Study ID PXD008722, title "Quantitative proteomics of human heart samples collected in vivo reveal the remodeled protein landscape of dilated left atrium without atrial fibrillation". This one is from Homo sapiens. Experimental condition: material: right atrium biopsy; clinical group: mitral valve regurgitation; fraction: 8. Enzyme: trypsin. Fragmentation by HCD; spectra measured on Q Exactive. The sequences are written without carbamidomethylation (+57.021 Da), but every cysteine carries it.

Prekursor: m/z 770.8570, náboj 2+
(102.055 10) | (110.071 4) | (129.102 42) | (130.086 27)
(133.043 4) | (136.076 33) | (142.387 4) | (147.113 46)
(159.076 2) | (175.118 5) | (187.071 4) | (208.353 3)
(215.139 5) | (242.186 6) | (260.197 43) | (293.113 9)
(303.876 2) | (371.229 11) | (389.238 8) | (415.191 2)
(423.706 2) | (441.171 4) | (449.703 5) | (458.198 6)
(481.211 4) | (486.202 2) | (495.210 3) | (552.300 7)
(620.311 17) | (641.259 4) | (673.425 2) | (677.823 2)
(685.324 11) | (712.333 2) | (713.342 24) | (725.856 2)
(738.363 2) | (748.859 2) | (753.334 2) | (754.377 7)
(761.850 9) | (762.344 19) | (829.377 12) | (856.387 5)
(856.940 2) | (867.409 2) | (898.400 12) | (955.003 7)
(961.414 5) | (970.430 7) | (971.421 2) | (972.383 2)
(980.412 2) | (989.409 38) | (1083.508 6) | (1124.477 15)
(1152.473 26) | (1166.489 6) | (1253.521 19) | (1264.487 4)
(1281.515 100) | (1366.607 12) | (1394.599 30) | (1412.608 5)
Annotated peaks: b11 1281.515 | y1 147.113 | y2 260.197 | y1-18 129.102 | b9 989.409 | Imm-Y 136.076 | b12 1394.599 | y1-17 130.086 | b10 1152.473 | y12^2 713.342 | a11 1253.521 | prec-17^2 762.344 | y10^2 620.311 | a10 1124.477 | a12 1366.607 | b8 829.377 | b6 685.324 | y3-18 371.229 | Imm-E 102.055 | prec-18^2 761.850 | int(YE) 293.113 | y3 389.238 | y4 552.300 | y8 970.430 | b4 458.198 | y9 1083.508 | y2-18 242.186 | a9 961.414 | y7 856.387 | b2 187.071 | b11-17 1264.487 | Imm-C(cam) 133.043 | b11^2 641.259 | b4-17 441.171 | b9^2 495.210 | b9-17 972.383 | a2 159.076 | b8^2 415.191 | y5 712.333 | b9-18^2 486.202 | y11^2 677.823
Proposed peptide: DADRLNSGCYELK - very high
Elemental formula: C63H101N19O24S
Calculated mass: 1539.6988 Da
Intensity explained: 88%
Bond coverage: 11 of 12
From protein: Titin (TTN, Q8WZ42)
Location: 27861-27873
Species: Homo sapiens
Neutral mass: 1539.699 Da